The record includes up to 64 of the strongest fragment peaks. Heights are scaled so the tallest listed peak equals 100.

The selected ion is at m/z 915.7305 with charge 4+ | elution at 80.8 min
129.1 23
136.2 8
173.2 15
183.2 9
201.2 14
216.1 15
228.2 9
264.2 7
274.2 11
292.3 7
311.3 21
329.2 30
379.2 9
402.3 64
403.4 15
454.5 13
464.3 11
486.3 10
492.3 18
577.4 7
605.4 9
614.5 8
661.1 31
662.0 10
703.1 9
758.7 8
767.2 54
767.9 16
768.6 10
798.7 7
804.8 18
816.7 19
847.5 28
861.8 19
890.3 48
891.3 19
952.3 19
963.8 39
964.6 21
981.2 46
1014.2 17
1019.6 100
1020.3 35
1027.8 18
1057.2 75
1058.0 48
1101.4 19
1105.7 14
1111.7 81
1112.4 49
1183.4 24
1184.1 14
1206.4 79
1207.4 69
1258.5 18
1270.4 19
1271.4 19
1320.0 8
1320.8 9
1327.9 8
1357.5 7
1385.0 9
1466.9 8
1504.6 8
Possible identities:
#1 LSQYLDSSQVKPLFQFFVPDALNDRHPDVRK, probability 99%
Mods: none
Elemental formula: C167H255N45O48
Calculated mass: 3658.8896 Da
Intensity explained: 63%
Backbone bonds with an ion: 17 of 30
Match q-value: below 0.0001
Protein: Stalled ribosome sensor GCN1 (GCN1, Q92616)
Location: 1244-1274
Species: Homo sapiens
Identified fragments:
129.1	y1-H2O
136.2	Y immonium
173.2	a2
183.2	b2-H2O
201.2	b2
311.3	b3-H2O
329.2	b3
402.3	y3
403.4	y3 M+1
454.5	y7 2+
464.3	a4
492.3	b4
577.4	a5
605.4	b5
614.5	y5
661.1	y11 2+
767.2	y13 2+
804.8	y20 3+
816.7	y14 2+
847.5	y21 3+
890.3	y15 2+
963.8	y16 2+
981.2	y25 3+
1019.6	y26 3+
1027.8	y17 2+
1057.2	y27 3+
1101.4	y18 2+
1111.7	y28 3+
1206.4	y20 2+ or b21 2+
1270.4	y21 2+
1320.8	y11

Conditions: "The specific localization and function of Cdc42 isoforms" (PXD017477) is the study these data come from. organism=Homo sapiens. GFP-Trap pull-down from transfected HEK cell lysates, on-bead trypsin/LysC digestion, C18 StageTip desalting; nanoLC C18 50 cm, 100 min gradient, Orbitrap Fusion with HCD and ion-trap MS/MS; Sequest HT/Proteome Discoverer search results (.msf). Recorded for this sample: strain: HEK; material: cell lysate; extract: GFP-Trap immunoprecipitation, on-bead trypsin/LysC digest; time: 2 days after transfection. Peptides were produced with trypsin as the protease. Instrument: Orbitrap Fusion (fragmentation by HCD). Fragment tolerance: 0.5 m/z.